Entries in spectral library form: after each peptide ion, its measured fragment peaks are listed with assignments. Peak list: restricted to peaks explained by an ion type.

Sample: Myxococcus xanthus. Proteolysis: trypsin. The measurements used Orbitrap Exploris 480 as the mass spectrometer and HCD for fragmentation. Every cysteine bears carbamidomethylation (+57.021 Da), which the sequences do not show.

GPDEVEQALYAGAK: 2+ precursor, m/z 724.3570
[
(252.098 5) = b(3)-H2O
(270.108 51) = b(3)
(275.171 21) = y(3)
(342.129 14) = int. PDE
(346.208 23) = y(4)
(371.154 11) = a(4)
(381.139 19) = b(4)-H2O
(399.150 37) = b(4)
(441.194 4) = int. PDEV
(470.224 24) = a(5)
(480.207 11) = b(5)-H2O
(498.216 14) = b(5)
(509.272 28) = y(5)
(609.252 4) = b(6)-H2O
(622.355 17) = y(6)
(627.260 7) = b(6)
(693.394 32) = y(7)
(695.840 5) = y(13)++
(696.345 5) = y(13)++ isotope
(715.353 9) = parent-H2O++
(755.321 4) = b(7)
(804.425 10) = y(8)-NH3
(821.451 34) = y(8)
(932.486 8) = y(9)-H2O
(939.432 4) = b(9)
(950.492 100) = y(9)
(1049.561 46) = y(10)
(1178.603 18) = y(11)
(1293.630 20) = y(12)
]
Estimated probability: 0.99

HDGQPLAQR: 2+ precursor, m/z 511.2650
[
(253.094 83) = b(2)
(292.101 8) = b(3)-H2O
(303.175 10) = y(2)
(310.112 7) = b(3)
(374.216 8) = y(3)
(410.176 12) = a(4)
(438.173 36) = b(4)
(502.257 29) = parent-H2O++
(502.755 33) = parent-NH3++
(584.351 78) = y(5)
(769.432 91) = y(7)
(884.460 100) = y(8)
]
Estimated probability: 0.90

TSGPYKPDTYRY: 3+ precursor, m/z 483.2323
[
(261.122 7) = int. PY
(292.165 9) = int. YK
(321.157 2) = y(2)-NH3
(389.218 6) = int. PYK
(401.533 16) = y(9)+++
(407.691 6) = y(6)++
(420.540 2) = y(10)+++
(420.874 3) = y(10)+++ isotope
(465.224 4) = b(9)-H2O++
(465.715 8) = b(9)-NH3++
(471.738 11) = y(7)++
(477.233 2) = parent-H2O+++
(477.563 2) = parent-NH3+++
(501.242 4) = y(3)
(553.269 5) = y(8)++
(601.796 16) = y(9)++
(602.294 27) = y(4)
(621.294 4) = y(10)-H2O++
(630.306 40) = y(10)++
(664.816 2) = y(11)-H2O++
(665.321 2) = y(11)-H2O++ isotope
(673.823 25) = y(11)++
(717.318 8) = y(5)
(796.367 2) = y(6)-H2O
(797.345 3) = y(6)-NH3
(814.373 100) = y(6)
(942.470 13) = y(7)
(1105.533 7) = y(8)
]
Estimated probability: 0.99